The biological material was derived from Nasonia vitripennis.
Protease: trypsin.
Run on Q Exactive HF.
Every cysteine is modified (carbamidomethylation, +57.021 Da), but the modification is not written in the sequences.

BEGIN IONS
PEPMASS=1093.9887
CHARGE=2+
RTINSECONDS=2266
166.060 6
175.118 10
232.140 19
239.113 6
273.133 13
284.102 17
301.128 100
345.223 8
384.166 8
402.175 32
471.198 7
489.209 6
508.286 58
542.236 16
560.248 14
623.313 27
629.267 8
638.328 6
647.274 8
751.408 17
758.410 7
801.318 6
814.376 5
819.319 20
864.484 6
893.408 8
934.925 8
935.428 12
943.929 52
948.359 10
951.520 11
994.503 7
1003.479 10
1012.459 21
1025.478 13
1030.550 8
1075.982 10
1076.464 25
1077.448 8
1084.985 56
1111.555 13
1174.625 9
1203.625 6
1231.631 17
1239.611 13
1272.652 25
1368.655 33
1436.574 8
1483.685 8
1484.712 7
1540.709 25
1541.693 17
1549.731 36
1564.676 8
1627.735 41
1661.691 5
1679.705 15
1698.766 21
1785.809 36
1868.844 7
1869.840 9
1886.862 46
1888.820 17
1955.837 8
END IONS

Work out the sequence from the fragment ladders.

The precursor at m/z 1093.9887 with charge 2+ has a neutral mass of 2185.963 Da.

y series | from C-terminus | start H2O + H+ (19.018):
y1 175.118: +156.100 = R
y2 232.140: +57.022 = G
y3 345.223: +113.083 = L/I
y4 508.286: +163.063 = Y
y5 623.313: +115.027 = D
y6 751.408: +128.095 = K
y7 864.484: +113.076 = L/I
y8 951.520: +87.036 = S
y9 1111.555: +160.035 = C(+57.02)
y10 1239.611: +128.056 = Q
y11 1368.655: +129.044 = E
y12 1483.685: +115.030 = D
y13 1540.709: +57.024 = G
y14 1627.735: +87.026 = S
y15 1698.766: +71.031 = A
y16 1785.809: +87.043 = S
y17 1886.862: +101.053 = T
How far from the last y ion to MH+? 300.11 = a gap that may be H + Y, or N + W (this step gives no order)

b series, N-terminal end first, starting from the mass of a proton (1.007):
b2 301.128: +300.121 = a gap that may be H + Y, or N + W (this step gives no order)
b3 402.175: +101.047 = T
b4 489.209: +87.034 = S
b5 560.248: +71.039 = A
b6 647.274: +87.026 = S
b8 819.319: +172.045 = a gap that may be D + G (this step gives no order)
b9 948.359: +129.040 = E
b? 1436.574: +488.215 = a gap of unknown composition
b? 1564.676: +128.102 = K
b? 1679.705: +115.029 = D
b? 1955.837: +276.132 = a gap that may be L/I + Y (this step gives no order)
End of the b ladder to MH+ - H2O: 213.12 = a gap that may be G + R, or N + V (this step gives no order)

That gives {300.121}TSASGDEQCSLKDYLGR; these steps do not settle the rest. Any L could be I.

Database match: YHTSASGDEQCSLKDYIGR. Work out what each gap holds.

Gap 300.121 -> YH (300.122)
Total: 2185.970 Da calculated, 2185.963 Da from the precursor.

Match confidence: 0.99
Annotated peaks: 175.118 (y1), 232.140 (y2), 239.113 (internal-HT), 273.133 (a2), 301.128 (b2), 345.223 (y3), 384.166 (b3-H2O), 402.175 (b3), 471.198 (b4-H2O), 489.209 (b4), 508.286 (y4), 542.236 (b5-H2O), 560.248 (b5), 623.313 (y5), 629.267 (b6-H2O), 647.274 (b6), 751.408 (y6), 801.318 (b8-H2O), 814.376 (y14²⁺), 819.319 (b8), 864.484 (y7), 893.408 (y16²⁺), 934.925 (y17-H2O²⁺), 935.428 (y17-NH3²⁺), 943.929 (y17²⁺), 948.359 (b9), 951.520 (y8), 1012.459 (y18²⁺), 1084.985 (p-H2O²⁺), 1111.555 (y9), 1239.611 (y10), 1368.655 (y11), 1436.574 (b13), 1483.685 (y12), 1540.709 (y13), 1564.676 (b14), 1627.735 (y14), 1661.691 (b15-H2O), 1679.705 (b15), 1698.766 (y15), 1785.809 (y16), 1868.844 (y17-H2O), 1869.840 (y17-NH3), 1886.862 (y17), 1955.837 (b17)